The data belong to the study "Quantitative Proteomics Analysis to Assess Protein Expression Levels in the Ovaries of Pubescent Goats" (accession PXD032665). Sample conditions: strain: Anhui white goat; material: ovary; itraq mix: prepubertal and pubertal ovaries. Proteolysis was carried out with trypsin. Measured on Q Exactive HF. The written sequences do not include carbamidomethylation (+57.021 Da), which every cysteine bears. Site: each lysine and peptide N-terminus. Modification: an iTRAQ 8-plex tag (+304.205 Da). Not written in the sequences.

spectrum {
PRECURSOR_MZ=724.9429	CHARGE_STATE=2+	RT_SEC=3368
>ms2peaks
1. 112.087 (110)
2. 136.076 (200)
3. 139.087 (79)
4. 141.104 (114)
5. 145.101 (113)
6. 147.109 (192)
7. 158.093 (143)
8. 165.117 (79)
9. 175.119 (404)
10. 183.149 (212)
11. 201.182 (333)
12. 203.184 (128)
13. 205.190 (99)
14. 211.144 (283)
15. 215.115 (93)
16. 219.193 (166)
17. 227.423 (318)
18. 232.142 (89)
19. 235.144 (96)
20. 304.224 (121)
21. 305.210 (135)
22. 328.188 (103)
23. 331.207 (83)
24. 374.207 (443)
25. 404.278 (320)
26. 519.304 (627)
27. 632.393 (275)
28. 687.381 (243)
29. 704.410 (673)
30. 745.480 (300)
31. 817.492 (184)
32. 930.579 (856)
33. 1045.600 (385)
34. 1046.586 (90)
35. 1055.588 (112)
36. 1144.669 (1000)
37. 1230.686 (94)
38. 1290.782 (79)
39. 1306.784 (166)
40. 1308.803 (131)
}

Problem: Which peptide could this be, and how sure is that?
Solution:
1. VDLLPLYVGR (confidence 99%)

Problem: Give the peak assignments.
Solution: 175.119 -> y(1), 232.142 -> y(2), 331.207 -> y(3), 704.410 -> y(6), 817.492 -> y(7), 930.579 -> y(8), 1045.600 -> y(9), 404.278 -> b(1), 519.304 -> b(2), 632.393 -> b(3), 745.480 -> b(4), 158.093 -> y(1)-NH3, 215.115 -> y(2)-NH3, 687.381 -> y(6)-NH3, 183.149 -> internal LP-CO, 211.144 -> internal LP, 374.207 -> internal PLY, 112.087 -> imm. R-NH3, 136.076 -> imm. Y, 305.210 -> tag ion

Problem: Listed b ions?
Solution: b1, b2, b3 and b4.

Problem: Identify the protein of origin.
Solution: Protein-glutamine gamma-glutamyltransferase 2 (TGM2, A0A452G155), residues 652 to 661; the same sequence is also encoded elsewhere (other genes: 1).

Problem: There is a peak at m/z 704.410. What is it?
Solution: m/z 704.410 is assigned as y(6), that is, the last 6 residues (PLYVGR), charge 1+.

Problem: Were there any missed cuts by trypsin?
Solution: There are none.